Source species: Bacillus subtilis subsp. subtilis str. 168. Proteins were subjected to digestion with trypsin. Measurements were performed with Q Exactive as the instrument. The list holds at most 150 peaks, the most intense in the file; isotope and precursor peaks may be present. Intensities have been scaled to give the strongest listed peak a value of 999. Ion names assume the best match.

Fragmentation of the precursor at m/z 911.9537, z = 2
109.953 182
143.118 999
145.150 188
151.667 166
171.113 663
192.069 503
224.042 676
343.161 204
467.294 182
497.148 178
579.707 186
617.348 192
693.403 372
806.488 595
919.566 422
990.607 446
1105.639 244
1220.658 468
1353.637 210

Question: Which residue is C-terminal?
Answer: K, lysine.

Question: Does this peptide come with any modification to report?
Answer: No, there is none to report.

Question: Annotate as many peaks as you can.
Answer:
  693.403 y5
  806.488 y6 +I
  919.566 y7 +I
  990.607 y8 +A
  1105.639 y9 +D
  1220.658 y10 +D
  171.113 b2 +VA
  343.161 b4 +GD
  143.118 a2

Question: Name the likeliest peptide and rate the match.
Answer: {"VAGDEMDDAIINYIRK": "99%"}

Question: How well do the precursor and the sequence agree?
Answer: Taking 911.9538 as the calculated m/z, the error equals -0.1 ppm.

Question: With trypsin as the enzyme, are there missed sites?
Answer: n = 1; after R15.